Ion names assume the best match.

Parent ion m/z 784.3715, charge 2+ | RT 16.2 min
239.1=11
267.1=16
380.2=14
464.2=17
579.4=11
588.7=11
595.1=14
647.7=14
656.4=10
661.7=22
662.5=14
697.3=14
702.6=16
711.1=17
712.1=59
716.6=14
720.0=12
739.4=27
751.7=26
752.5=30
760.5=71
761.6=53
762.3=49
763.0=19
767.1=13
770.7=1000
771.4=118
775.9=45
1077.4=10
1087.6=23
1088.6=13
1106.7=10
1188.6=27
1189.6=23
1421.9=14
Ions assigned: no ion series assigned
Proposed sequence: not identified
Neutral mass: 1566.728 Da

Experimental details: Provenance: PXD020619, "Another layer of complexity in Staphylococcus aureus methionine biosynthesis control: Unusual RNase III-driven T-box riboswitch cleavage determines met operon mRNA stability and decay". Species: Staphylococcus aureus subsp. aureus str. Newman. Conditions of this sample: strain: Newman; material: cells; medium: chemically defined medium without methionine; treatment: methionine addition after methionine deprivation; dose: 10 mM methionine; time: 60 min after methionine addition; method: Orbitrap Elite, label-free. Enzyme used for proteolysis: trypsin. Fragmentation technique: CID. Low-resolution MS/MS; allow 0.5 m/z on fragment masses.